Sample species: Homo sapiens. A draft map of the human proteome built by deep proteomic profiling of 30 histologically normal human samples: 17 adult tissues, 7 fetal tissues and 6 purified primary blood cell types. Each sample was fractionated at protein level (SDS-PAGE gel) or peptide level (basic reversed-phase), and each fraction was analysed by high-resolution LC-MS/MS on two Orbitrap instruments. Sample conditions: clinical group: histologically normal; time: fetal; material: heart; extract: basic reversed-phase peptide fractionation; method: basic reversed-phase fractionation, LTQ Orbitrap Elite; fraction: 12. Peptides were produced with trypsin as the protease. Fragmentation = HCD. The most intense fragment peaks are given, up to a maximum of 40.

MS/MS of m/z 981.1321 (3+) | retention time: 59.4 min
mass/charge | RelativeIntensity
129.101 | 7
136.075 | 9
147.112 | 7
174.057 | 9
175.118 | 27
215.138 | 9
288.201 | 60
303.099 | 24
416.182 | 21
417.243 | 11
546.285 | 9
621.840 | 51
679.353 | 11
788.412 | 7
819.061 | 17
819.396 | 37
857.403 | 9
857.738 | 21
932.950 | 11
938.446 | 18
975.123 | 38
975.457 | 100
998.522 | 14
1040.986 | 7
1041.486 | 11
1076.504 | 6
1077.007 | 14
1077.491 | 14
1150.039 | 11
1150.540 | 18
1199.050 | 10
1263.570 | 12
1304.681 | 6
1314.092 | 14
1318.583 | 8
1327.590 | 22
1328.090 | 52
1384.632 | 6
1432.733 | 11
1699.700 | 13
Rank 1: ELEDRFASEASGYQ[Deamidated]DNIARLEEEIR, 90%
Calculated monoisotopic mass: 2940.3737 Da
Mass error: +0.3 ppm
Intensity explained: 72%
Cleavages seen: 12 of 24
Protein match: Desmin (DES, P17661)
Residues: 351-375
Precursor neutral mass: 2940.374 Da
What each peak is: 136.075 [Y immonium], 175.118 [y1+], 215.138 [a2+], 288.201 [y2+], 417.243 [y3+], 546.285 [y4+], 621.840 [y10++], 679.353 [y11++], 788.412 [y6+], 857.403 [y22+++], 857.738 [y22+++ M+1], 932.950 [y16++], 975.123 [prec-H2O+++], 975.457 [prec-NH3+++], 998.522 [y8-NH3+], 1040.986 [y18++], 1041.486 [y18++ M+1], 1076.504 [y19++], 1077.007 [y19++ M+1], 1150.039 [y20++], 1150.540 [y20++ M+1], 1318.583 [b23-H2O++], 1327.590 [b23++], 1328.090 [b23++ M+1], 1699.700 [b15+]